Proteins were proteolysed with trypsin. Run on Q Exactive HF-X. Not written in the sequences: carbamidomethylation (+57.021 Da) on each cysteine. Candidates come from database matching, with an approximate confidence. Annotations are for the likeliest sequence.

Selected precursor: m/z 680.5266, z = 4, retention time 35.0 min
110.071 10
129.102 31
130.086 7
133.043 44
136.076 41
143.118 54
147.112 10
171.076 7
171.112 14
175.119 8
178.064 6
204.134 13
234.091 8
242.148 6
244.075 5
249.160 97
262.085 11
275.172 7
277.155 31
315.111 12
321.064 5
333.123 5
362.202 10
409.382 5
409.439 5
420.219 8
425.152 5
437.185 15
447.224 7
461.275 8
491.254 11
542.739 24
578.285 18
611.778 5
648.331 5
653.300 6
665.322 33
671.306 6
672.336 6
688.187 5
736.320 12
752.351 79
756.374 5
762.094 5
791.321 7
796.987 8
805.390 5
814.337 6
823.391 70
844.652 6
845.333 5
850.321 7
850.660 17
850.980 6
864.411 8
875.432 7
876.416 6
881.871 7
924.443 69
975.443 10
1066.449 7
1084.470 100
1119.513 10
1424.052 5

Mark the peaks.
147.112	y1
204.134	y2
275.172	y3
362.202	y4
461.275	y5
736.320	y7
864.411	y8
653.300	y12^2
881.871	y15^2
796.987	y20^3
850.321	y21^3
171.112	b2
129.102	y1-H2O
130.086	y1-NH3
143.118	a2
110.071	immonium H
133.043	immonium C(cam)
850.660	y21^3 13C

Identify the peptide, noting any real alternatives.
- AVCCDDHVHCCPENTKCDVSAGK | high

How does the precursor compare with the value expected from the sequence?
Calculated m/z: 680.5251; error: +2.2 ppm.

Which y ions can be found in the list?
y1, y2, y3, y4, y5, y7, y8, y12, y15, y20 and y21.

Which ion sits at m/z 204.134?
The peak at m/z 204.134 belongs to y2, i.e. the last 2 residues (GK), charge 1+.